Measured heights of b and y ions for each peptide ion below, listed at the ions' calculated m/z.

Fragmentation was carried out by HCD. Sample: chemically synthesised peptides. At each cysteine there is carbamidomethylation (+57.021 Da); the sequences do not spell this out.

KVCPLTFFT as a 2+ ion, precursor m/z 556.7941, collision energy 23
-----
x=120.066; relInt=314; assignment=y1
x=228.171; relInt=22; assignment=b2
x=267.134; relInt=455; assignment=y2
x=350.197; relInt=19; assignment=b6 2+
x=388.201; relInt=218; assignment=b3
x=414.202; relInt=52; assignment=y3
x=423.731; relInt=69; assignment=b7 2+
x=497.265; relInt=136; assignment=b8 2+
x=515.250; relInt=28; assignment=y4
x=598.338; relInt=79; assignment=b5
x=699.386; relInt=242; assignment=b6
x=725.387; relInt=134; assignment=y6
x=846.454; relInt=1000; assignment=b7
x=885.417; relInt=22; assignment=y7
x=993.523; relInt=318; assignment=b8
-----

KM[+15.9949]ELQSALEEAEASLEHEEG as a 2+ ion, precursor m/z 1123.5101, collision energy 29
-----
x=276.138; relInt=253; assignment=b2
x=405.180; relInt=124; assignment=b3
x=471.183; relInt=1000; assignment=y4
x=518.264; relInt=233; assignment=b4
x=600.226; relInt=301; assignment=y5
x=646.323; relInt=225; assignment=b5
x=688.324; relInt=63; assignment=b12 2+
x=713.310; relInt=196; assignment=y6
x=733.355; relInt=168; assignment=b6
x=800.342; relInt=529; assignment=y7
x=804.392; relInt=228; assignment=b7
x=871.379; relInt=473; assignment=y8
x=917.476; relInt=125; assignment=b8
x=956.951; relInt=410; assignment=b17 2+
x=1000.422; relInt=272; assignment=y9
x=1021.473; relInt=550; assignment=b18 2+
x=1046.519; relInt=175; assignment=b9
x=1071.459; relInt=359; assignment=y10
x=1085.994; relInt=469; assignment=b19 2+
x=1175.561; relInt=79; assignment=b10
x=1200.501; relInt=234; assignment=y11
x=1246.598; relInt=116; assignment=b11
x=1329.544; relInt=203; assignment=y12
x=1442.628; relInt=134; assignment=y13
-----

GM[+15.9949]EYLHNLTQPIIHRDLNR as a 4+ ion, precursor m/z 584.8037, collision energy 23
-----
x=205.064; relInt=121; assignment=b2
x=334.107; relInt=43; assignment=b3
x=378.556; relInt=119; assignment=y9 3+
x=402.246; relInt=10; assignment=y3
x=454.925; relInt=12; assignment=y11 3+
x=462.262; relInt=24; assignment=y7 2+
x=487.724; relInt=71; assignment=b8 2+
x=518.804; relInt=13; assignment=y8 2+
x=538.247; relInt=98; assignment=b9 2+
x=567.331; relInt=1000; assignment=y9 2+
x=576.320; relInt=183; assignment=y14 3+
x=602.277; relInt=89; assignment=b10 2+
x=614.015; relInt=85; assignment=y15 3+
x=631.360; relInt=271; assignment=y10 2+
x=668.369; relInt=162; assignment=y16 3+
x=681.884; relInt=217; assignment=y11 2+
x=711.383; relInt=821; assignment=y17 3+
x=738.426; relInt=51; assignment=y12 2+
x=763.887; relInt=29; assignment=b13 2+
x=795.447; relInt=83; assignment=y13 2+
x=861.356; relInt=16; assignment=b7
x=974.440; relInt=33; assignment=b8
x=1075.488; relInt=39; assignment=b9
x=1203.546; relInt=11; assignment=b10
-----

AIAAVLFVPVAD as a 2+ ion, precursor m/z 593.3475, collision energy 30
-----
x=134.045; relInt=295; assignment=y1
x=185.128; relInt=235; assignment=b2
x=205.082; relInt=436; assignment=y2
x=256.166; relInt=257; assignment=b3
x=327.203; relInt=280; assignment=b4
x=401.203; relInt=1000; assignment=y4
x=426.271; relInt=214; assignment=b5
x=500.271; relInt=199; assignment=y5
x=539.355; relInt=164; assignment=b6
x=686.424; relInt=240; assignment=b7
x=785.492; relInt=198; assignment=b8
-----

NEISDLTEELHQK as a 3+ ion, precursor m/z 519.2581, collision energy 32
-----
x=147.113; relInt=148; assignment=y1
x=206.619; relInt=9; assignment=y3 2+
x=244.093; relInt=566; assignment=b2
x=263.161; relInt=24; assignment=y4 2+
x=275.171; relInt=209; assignment=y2
x=327.682; relInt=12; assignment=y5 2+
x=357.177; relInt=158; assignment=b3
x=392.203; relInt=36; assignment=y6 2+
x=412.230; relInt=370; assignment=y3
x=442.727; relInt=233; assignment=y7 2+
x=444.209; relInt=10; assignment=b4
x=499.269; relInt=373; assignment=y8 2+
x=525.314; relInt=214; assignment=y4
x=556.783; relInt=264; assignment=y9 2+
x=559.236; relInt=44; assignment=b5
x=600.299; relInt=1000; assignment=y10 2+
x=654.357; relInt=348; assignment=y5
x=656.841; relInt=234; assignment=y11 2+
x=672.320; relInt=15; assignment=b6
x=705.331; relInt=10; assignment=b12 2+
x=783.400; relInt=516; assignment=y6
x=884.447; relInt=706; assignment=y7
x=997.531; relInt=130; assignment=y8
x=1112.558; relInt=126; assignment=y9
x=1199.590; relInt=129; assignment=y10
-----

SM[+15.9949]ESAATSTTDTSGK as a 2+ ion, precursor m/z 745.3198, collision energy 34
-----
x=147.113; relInt=143; assignment=y1
x=204.134; relInt=233; assignment=y2
x=235.075; relInt=1000; assignment=b2
x=364.117; relInt=446; assignment=b3
x=392.214; relInt=431; assignment=y4
x=608.289; relInt=303; assignment=y6
x=709.336; relInt=319; assignment=y7
x=796.368; relInt=719; assignment=y8
x=897.416; relInt=957; assignment=y9
x=968.453; relInt=990; assignment=y10
x=1039.490; relInt=515; assignment=y11
x=1126.522; relInt=527; assignment=y12
x=1255.565; relInt=627; assignment=y13
-----

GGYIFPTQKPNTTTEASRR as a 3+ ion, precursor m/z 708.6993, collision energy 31
-----
x=175.119; relInt=82; assignment=y1
x=278.114; relInt=240; assignment=b3
x=391.198; relInt=75; assignment=b4
x=489.289; relInt=11; assignment=y4
x=538.266; relInt=20; assignment=b5
x=566.789; relInt=82; assignment=y10 2+
x=630.836; relInt=43; assignment=y11 2+
x=694.866; relInt=49; assignment=y12 2+
x=703.359; relInt=10; assignment=b13 2+
x=736.366; relInt=11; assignment=b7
x=745.390; relInt=86; assignment=y13 2+
x=793.916; relInt=1000; assignment=y14 2+
x=867.450; relInt=463; assignment=y15 2+
x=923.992; relInt=66; assignment=y16 2+
x=1132.571; relInt=22; assignment=y10
-----

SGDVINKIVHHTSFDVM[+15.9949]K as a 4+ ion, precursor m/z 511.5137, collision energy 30
-----
x=145.061; relInt=559; assignment=b2
x=147.113; relInt=298; assignment=y1
x=260.088; relInt=586; assignment=b3
x=294.148; relInt=160; assignment=y2
x=359.156; relInt=167; assignment=b4
x=393.217; relInt=243; assignment=y3
x=486.590; relInt=55; assignment=y12 3+
x=490.729; relInt=340; assignment=y8 2+
x=508.244; relInt=131; assignment=y4
x=512.604; relInt=49; assignment=b14 3+
x=524.605; relInt=81; assignment=y13 3+
x=550.946; relInt=119; assignment=b15 3+
x=559.258; relInt=200; assignment=y9 2+
x=562.299; relInt=361; assignment=y14 3+
x=595.322; relInt=460; assignment=y15 3+
x=608.793; relInt=171; assignment=y10 2+
x=633.665; relInt=677; assignment=y16 3+
x=652.672; relInt=1000; assignment=y17 3+
x=655.312; relInt=108; assignment=y5
x=665.335; relInt=257; assignment=y11 2+
x=714.378; relInt=66; assignment=b7
x=729.382; relInt=128; assignment=y12 2+
x=742.344; relInt=171; assignment=y6
x=786.404; relInt=320; assignment=y13 2+
x=825.915; relInt=99; assignment=b15 2+
x=827.462; relInt=70; assignment=b8
x=842.946; relInt=139; assignment=y14 2+
x=843.392; relInt=229; assignment=y7
x=875.450; relInt=51; assignment=b16 2+
x=926.531; relInt=57; assignment=b9
x=980.451; relInt=114; assignment=y8
-----

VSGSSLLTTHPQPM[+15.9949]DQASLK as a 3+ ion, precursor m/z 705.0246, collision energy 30
-----
x=147.113; relInt=202; assignment=y1
x=187.108; relInt=786; assignment=b2
x=244.129; relInt=64; assignment=b3
x=260.197; relInt=132; assignment=y2
x=331.161; relInt=364; assignment=b4
x=347.229; relInt=194; assignment=y3
x=418.266; relInt=90; assignment=y4
x=453.223; relInt=110; assignment=y8 2+
x=531.277; relInt=57; assignment=b6
x=546.325; relInt=250; assignment=y5
x=565.779; relInt=136; assignment=y10 2+
x=634.309; relInt=162; assignment=y11 2+
x=653.344; relInt=60; assignment=b13 2+
x=661.352; relInt=51; assignment=y6
x=684.832; relInt=90; assignment=y12 2+
x=726.861; relInt=29; assignment=b14 2+
x=735.356; relInt=497; assignment=y13 2+
x=791.898; relInt=738; assignment=y14 2+
x=848.440; relInt=397; assignment=y15 2+
x=891.956; relInt=415; assignment=y16 2+
x=905.440; relInt=325; assignment=y8
x=935.472; relInt=181; assignment=y17 2+
x=963.983; relInt=872; assignment=y18 2+
x=1007.499; relInt=1000; assignment=y19 2+
x=1130.551; relInt=631; assignment=y10
x=1267.610; relInt=89; assignment=y11
x=1368.658; relInt=55; assignment=y12
x=1469.705; relInt=78; assignment=y13
-----

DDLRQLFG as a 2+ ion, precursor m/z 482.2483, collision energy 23
-----
x=223.108; relInt=531; assignment=y2
x=231.061; relInt=61; assignment=b2
x=314.656; relInt=68; assignment=b5 2+
x=336.192; relInt=17; assignment=y3
x=344.145; relInt=14; assignment=b3
x=367.221; relInt=12; assignment=y6 2+
x=371.198; relInt=273; assignment=b6 2+
x=444.732; relInt=158; assignment=b7 2+
x=464.250; relInt=12; assignment=y4
x=500.246; relInt=39; assignment=b4
x=620.352; relInt=80; assignment=y5
x=628.305; relInt=191; assignment=b5
x=733.436; relInt=79; assignment=y6
x=741.389; relInt=1000; assignment=b6
x=888.457; relInt=21; assignment=b7
-----